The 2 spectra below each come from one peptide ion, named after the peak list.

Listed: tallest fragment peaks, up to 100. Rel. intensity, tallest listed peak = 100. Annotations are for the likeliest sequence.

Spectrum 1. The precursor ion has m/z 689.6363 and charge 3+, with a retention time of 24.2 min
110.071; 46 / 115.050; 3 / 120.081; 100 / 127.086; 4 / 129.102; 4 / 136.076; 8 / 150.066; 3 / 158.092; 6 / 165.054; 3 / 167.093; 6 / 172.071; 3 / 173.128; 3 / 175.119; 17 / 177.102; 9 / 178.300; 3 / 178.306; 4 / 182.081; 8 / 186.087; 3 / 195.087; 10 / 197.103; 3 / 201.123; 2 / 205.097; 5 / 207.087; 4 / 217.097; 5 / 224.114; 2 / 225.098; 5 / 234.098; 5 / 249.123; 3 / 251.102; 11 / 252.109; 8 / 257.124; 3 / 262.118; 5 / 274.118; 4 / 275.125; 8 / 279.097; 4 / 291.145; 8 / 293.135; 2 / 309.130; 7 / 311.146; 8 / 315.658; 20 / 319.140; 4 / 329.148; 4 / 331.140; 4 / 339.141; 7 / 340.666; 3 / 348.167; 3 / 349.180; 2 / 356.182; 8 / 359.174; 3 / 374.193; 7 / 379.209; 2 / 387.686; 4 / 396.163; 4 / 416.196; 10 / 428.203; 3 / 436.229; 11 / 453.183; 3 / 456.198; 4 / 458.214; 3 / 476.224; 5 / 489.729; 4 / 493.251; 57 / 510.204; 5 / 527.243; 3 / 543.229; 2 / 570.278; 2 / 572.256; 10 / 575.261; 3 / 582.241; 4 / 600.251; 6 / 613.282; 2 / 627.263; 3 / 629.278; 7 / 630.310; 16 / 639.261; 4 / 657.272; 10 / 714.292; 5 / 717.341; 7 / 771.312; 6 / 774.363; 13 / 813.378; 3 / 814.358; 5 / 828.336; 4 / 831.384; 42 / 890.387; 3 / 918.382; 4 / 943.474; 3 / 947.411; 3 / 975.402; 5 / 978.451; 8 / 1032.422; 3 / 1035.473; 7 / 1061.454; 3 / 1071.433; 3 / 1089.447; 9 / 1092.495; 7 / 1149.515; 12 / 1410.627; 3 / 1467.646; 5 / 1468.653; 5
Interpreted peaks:
175.12	y1+ +R
379.21	y3+ +GF
436.23	y4+ +G
493.25	y5+ +G
630.31	y6+ +H
315.66	y6++
717.34	y7+ +S
359.17	y7++
774.36	y8+ +G
387.69	y8++
831.38	y9+ +G
416.20	y9++
978.45	y10+ +F
489.73	y10++
1035.47	y11+ +G
1092.50	y12+ +G
1149.52	y13+ +G
575.26	y13++
1410.63	y16+ +GGF
1467.65	y17+ +G
115.05	b2+ +GG
262.12	b3+ +F
600.25	b7+
657.27	b8+ +G
714.29	b9+ +G
771.31	b10+ +G
918.38	b11+ +F
975.40	b12+ +G
1032.42	b13+ +G
1089.45	b14+ +G
158.09	y1-NH3+
476.22	y5-NH3+
613.28	y6-NH3+
813.38	y9-H2O+
814.36	y9-NH3+
331.14	b4-H2O+
582.24	b7-H2O+
639.26	b8-H2O+
1071.43	b14-H2O+
572.26	a7+
629.28	a8+
890.39	a11+
947.41	a12+
1061.45	a14+
167.09	internal GH-CO
172.07	internal GGG
177.10	internal GF-CO
195.09	internal GH
197.10	internal SH-CO
205.10	internal GF
207.09	internal SH-H2O
225.10	internal SH
252.11	internal GGH
309.13	internal GGHG
319.14	internal GGGF
339.14	internal SGGH
110.07	imm(H)
120.08	imm(F)
1468.65	y17+ 13C
First choice: GGFSGGHGGGFGGGFGGSHGGGFR, 0.99

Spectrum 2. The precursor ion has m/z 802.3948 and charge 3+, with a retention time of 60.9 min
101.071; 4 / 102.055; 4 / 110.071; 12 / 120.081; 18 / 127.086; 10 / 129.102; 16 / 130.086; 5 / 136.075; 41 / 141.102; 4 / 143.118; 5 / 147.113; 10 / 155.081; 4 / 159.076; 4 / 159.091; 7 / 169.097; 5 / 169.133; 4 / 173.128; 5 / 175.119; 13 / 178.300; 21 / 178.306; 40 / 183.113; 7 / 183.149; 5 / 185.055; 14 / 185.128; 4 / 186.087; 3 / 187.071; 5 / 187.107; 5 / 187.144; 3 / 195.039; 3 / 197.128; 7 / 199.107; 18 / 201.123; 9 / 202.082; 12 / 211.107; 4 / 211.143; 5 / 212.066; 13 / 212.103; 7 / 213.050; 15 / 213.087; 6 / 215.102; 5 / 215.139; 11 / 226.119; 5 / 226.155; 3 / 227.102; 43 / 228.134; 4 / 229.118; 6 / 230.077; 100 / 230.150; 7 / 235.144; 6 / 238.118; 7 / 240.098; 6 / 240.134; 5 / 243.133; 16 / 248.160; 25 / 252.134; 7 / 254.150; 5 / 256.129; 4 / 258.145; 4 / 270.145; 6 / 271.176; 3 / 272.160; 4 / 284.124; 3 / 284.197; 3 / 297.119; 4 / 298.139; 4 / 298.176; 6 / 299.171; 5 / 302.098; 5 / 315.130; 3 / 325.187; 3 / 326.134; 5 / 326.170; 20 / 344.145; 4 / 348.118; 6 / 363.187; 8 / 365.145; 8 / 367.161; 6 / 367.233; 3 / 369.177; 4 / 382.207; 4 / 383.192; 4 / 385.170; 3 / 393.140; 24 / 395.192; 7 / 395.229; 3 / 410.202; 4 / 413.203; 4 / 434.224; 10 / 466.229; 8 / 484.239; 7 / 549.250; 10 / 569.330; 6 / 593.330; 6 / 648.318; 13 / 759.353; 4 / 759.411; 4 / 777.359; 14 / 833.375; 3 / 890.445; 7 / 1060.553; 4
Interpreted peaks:
147.11	y1+ +K
248.16	y2+ +T
363.19	y3+ +D
434.22	y4+ +A
549.25	y5+ +D
648.32	y6+ +V
777.36	y7+ +E
890.45	y8+ +I
1060.55	y10+ +GI
230.08	b2+ +DN
393.14	b3+ +Y
129.10	y1-H2O+
130.09	y1-NH3+
230.15	y2-H2O+
759.35	y7-H2O+
212.07	b2-H2O+
213.05	b2-NH3+
202.08	a2+
365.15	a3+
240.13	internal VSA-H2O
254.15	internal SAL-H2O
258.15	internal VSA
272.16	internal SAL
284.20	internal GII
297.12	internal EQG-H2O
299.17	internal QGI
302.10	internal DAD
315.13	internal EQG
326.13	internal EVD-H2O
326.17	internal VPE
344.15	internal EVD
413.20	internal PEVS
484.24	internal PEVSA
101.07	imm(Q)
102.06	imm(E)
136.08	imm(Y)
First choice: DNYVPEVSALEQGIIEVDADTK, 0.99

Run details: The sample material stems from Scylla paramamosain. The digestion used trypsin. Instrument: Orbitrap Fusion Lumos; fragmentation: HCD.